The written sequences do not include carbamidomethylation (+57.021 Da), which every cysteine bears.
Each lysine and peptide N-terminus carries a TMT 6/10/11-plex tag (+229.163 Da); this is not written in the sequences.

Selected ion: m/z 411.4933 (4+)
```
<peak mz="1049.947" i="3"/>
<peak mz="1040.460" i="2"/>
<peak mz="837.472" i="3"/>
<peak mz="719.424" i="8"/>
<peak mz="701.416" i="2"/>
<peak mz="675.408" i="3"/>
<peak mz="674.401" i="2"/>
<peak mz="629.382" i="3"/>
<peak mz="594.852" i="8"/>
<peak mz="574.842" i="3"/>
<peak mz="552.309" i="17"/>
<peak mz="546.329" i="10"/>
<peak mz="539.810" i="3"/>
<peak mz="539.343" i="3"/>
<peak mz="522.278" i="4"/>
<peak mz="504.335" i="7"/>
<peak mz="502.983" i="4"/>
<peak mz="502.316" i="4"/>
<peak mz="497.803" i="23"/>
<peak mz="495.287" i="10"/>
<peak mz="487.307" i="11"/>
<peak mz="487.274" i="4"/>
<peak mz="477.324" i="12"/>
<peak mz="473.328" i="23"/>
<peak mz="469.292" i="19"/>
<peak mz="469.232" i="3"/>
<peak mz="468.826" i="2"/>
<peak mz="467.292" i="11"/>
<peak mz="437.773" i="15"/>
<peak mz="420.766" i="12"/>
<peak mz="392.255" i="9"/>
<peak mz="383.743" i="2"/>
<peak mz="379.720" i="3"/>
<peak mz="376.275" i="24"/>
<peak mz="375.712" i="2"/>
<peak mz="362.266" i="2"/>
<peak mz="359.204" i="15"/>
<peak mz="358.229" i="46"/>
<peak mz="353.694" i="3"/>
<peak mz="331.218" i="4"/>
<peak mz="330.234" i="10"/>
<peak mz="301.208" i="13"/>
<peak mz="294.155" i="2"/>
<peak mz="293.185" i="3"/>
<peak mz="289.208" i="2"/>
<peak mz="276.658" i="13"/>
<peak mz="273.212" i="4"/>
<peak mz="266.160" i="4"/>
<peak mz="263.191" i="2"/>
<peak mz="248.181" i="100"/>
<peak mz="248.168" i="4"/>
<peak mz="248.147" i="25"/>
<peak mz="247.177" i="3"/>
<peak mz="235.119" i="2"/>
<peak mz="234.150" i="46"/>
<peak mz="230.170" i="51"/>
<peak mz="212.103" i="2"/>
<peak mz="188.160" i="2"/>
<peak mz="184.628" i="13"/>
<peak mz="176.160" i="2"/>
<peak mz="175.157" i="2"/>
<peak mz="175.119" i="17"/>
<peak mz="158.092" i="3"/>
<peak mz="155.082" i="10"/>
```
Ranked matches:
* AGHGPGPGPGRPK 0.99
PTMs: only the fixed ones
Mass error: -1.7 ppm
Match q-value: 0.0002
Species: Homo sapiens
Precursor neutral mass: 1641.944 Da
Order taken from the database: P9-R11
Fragment ions: 155.082 is internal GP, 212.103 is internal GPG, 230.170 is intact tag, 248.147 is b3 2+, 273.212 is a1, 276.658 is b4 2+, 301.208 is b1, 330.234 is a2, 353.694 is b6 2+, 358.229 is b2, 376.275 is y1, 383.743 is y5-NH3 2+, 392.255 is y5 2+, 420.766 is y6 2+, 467.292 is a3, 469.292 is y7 2+, 473.328 is y2, 495.287 is b3, 497.803 is y8 2+, 546.329 is y9 2+, 552.309 is b4, 574.842 is y10 2+

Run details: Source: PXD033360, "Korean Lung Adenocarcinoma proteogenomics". The specimen is from Homo sapiens. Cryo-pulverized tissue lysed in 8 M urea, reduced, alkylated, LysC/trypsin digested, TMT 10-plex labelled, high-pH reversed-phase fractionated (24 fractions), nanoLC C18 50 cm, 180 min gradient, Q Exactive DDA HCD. Recorded for this sample: material: lung tissue; clinical group: never-smoker lung adenocarcinoma without EGFR or ALK alteration; extract: tryptic peptides, high-pH reversed-phase fraction, global proteome; fraction: 1. Enzyme used for proteolysis: trypsin. Fragmentation was carried out by HCD, with Q Exactive as the instrument.